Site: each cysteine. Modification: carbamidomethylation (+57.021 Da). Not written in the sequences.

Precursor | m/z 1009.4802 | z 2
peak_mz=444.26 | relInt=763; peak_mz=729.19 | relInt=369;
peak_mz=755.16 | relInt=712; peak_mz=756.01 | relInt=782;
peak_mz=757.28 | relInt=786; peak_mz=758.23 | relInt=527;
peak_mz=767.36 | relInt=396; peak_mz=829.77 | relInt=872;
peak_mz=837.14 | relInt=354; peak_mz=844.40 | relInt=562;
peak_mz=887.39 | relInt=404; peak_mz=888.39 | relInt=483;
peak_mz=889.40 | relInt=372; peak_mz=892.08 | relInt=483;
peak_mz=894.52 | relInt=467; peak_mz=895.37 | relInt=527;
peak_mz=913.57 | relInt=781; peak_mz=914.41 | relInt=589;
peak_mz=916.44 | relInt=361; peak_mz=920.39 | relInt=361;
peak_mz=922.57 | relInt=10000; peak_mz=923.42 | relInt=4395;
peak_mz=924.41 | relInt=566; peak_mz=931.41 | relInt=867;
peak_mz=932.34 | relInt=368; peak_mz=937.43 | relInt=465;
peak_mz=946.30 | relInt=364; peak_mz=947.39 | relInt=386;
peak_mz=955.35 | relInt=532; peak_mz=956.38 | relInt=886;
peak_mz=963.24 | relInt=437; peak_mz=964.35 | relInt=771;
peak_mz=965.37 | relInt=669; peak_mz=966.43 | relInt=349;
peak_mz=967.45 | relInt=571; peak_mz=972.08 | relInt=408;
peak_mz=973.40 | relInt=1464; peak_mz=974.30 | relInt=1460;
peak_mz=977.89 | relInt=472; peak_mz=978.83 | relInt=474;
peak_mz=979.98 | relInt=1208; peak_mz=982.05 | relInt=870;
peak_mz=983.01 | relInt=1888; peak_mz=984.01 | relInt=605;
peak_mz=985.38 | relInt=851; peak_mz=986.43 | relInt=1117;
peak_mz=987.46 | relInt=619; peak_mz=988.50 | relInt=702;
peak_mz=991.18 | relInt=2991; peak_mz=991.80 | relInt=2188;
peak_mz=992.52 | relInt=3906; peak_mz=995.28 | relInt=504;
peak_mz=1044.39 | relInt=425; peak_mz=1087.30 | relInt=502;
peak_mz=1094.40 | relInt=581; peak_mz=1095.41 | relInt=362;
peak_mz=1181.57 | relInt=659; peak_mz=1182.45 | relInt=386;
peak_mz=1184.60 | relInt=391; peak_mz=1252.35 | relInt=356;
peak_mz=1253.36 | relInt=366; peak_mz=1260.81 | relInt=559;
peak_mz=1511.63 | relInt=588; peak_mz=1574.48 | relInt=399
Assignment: SSPPYSFASYSGNQTPSLK
Certainty: fairly high
Formula: C90H132N22O31
Calculated mass: 2016.9429 Da
Share of listed intensity explained: 26%
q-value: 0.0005
Observed mass: 2016.946 Da
Peak labels: y4 at 444.26 | y8 at 844.40 | y9 at 931.41 | y10 at 1094.40 | y11 at 1181.57 | y17^2 at 922.57 | b10 at 1087.30 | b15 at 1574.48 | y9+i at 932.34 | y10+i at 1095.41 | y11+i at 1182.45

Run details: The proteins had been digested by trypsin. Peptides were fragmented with CID. Fragment tolerance: 0.5 m/z.